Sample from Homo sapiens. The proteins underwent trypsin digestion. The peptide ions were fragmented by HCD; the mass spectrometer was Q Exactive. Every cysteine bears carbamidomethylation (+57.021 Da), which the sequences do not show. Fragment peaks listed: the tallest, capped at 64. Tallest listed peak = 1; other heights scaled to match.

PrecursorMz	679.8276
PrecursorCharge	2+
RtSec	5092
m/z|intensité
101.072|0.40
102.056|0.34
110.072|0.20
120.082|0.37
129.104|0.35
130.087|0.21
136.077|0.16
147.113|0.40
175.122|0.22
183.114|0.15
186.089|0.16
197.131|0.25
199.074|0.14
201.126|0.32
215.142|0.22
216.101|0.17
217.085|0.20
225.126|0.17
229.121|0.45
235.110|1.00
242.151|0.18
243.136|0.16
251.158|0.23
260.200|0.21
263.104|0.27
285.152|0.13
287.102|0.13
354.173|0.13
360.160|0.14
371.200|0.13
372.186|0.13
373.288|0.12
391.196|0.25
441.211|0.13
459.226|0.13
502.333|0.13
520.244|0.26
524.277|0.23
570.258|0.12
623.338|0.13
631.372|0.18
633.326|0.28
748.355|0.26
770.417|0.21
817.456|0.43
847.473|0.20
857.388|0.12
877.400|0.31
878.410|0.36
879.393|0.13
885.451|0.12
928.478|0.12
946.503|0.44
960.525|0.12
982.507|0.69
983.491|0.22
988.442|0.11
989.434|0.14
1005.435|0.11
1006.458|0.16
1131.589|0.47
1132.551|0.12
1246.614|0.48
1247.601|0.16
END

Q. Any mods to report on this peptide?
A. No reportable modification.

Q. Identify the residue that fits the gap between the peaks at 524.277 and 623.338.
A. For a gap of 99.061, the match is valine (V), with residue mass 99.068.

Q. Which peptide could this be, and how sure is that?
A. DFNPDFVFTEK - 0.99

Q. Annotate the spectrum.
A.
| m/z | ion |
|---|---|
| 102.056 | imm E |
| 120.082 | imm F |
| 129.104 | y1-H2O+ |
| 130.087 | y1-NH3+ |
| 147.113 | y1+ |
| 235.110 | a2+ |
| 263.104 | b2+ |
| 360.160 | int. PDF |
| 459.226 | int. PDFV |
| 524.277 | y4+ |
| 623.338 | y5+ |
| 770.417 | y6+ |
| 885.451 | y7+ |
| 982.507 | y8+ |